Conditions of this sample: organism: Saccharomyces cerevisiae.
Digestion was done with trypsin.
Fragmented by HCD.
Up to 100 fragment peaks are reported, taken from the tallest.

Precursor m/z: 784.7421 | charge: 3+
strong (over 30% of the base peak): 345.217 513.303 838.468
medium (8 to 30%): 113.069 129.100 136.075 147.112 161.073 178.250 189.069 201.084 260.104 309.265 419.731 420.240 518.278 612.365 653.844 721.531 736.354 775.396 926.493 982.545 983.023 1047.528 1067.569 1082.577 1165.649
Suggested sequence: GMAELNVQESKVEVPEVPAPTK (strong)
Mass error: +0.1 ppm; Matched intensity: 58%; Cleavages seen: 9 of 21; Precursor neutral mass: 2351.204 Da; Residues whose order the peaks leave open: G1-M2, L5-K11, V12-V14, P15-E16, P18-A19, P20-T21
Marked peaks: 147.112 (y1), 345.217 (y3), 513.303 (y5), 612.365 (y6), 838.468 (y8), 419.731 (y8^2), 1165.649 (y11), 982.545 (y18^2), 1082.577 (y20^2), 189.069 (b2), 260.104 (b3), 161.073 (a2)